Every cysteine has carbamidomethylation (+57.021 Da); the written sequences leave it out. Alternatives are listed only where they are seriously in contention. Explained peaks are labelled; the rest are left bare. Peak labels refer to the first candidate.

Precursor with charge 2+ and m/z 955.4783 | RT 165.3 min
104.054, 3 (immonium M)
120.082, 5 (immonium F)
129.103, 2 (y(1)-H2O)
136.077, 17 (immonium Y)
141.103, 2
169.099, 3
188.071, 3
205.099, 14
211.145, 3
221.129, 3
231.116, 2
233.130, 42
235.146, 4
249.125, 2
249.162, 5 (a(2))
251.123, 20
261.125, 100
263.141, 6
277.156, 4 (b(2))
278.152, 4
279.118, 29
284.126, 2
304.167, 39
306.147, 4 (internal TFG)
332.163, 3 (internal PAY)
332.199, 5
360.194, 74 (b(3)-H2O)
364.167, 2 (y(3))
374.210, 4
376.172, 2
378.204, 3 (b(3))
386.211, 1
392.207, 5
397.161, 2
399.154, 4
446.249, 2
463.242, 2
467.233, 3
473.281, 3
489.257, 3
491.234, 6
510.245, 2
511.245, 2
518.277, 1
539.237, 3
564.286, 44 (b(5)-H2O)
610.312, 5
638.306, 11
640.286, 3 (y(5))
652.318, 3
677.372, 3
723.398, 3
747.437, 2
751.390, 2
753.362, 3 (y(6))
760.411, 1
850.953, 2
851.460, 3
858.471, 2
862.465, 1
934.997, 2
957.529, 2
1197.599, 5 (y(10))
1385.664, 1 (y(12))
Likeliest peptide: YLTFGMPAYILFECGK
ID confidence: uncertain, 40%
Close rivals: none
Measured neutral mass: 1908.942 Da

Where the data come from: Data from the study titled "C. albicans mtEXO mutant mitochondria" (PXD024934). The origin of the sample is Candida albicans. Conditions of this sample: material: isolated mitochondria; extract: FASP trypsin digest. The protease here was trypsin. Instrument: LTQ Orbitrap Elite (fragmentation by HCD).